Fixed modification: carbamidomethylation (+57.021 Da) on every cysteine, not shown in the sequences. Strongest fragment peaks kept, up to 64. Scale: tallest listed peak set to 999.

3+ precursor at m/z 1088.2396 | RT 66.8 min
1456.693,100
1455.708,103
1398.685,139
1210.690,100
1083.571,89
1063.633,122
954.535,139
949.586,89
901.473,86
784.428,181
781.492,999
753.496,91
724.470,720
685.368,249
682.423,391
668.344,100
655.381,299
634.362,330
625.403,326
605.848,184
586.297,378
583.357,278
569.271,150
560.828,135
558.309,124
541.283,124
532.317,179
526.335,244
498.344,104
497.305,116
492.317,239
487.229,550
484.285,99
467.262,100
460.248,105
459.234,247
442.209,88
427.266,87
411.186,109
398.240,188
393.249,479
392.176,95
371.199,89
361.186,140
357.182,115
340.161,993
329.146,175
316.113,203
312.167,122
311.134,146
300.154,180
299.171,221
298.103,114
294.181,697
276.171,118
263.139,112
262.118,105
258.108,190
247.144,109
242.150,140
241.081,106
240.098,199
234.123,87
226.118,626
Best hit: no reliable match
Measured neutral mass: 3261.697 Da

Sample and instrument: Proteins were subjected to digestion with trypsin. Ion dissociation was performed by HCD.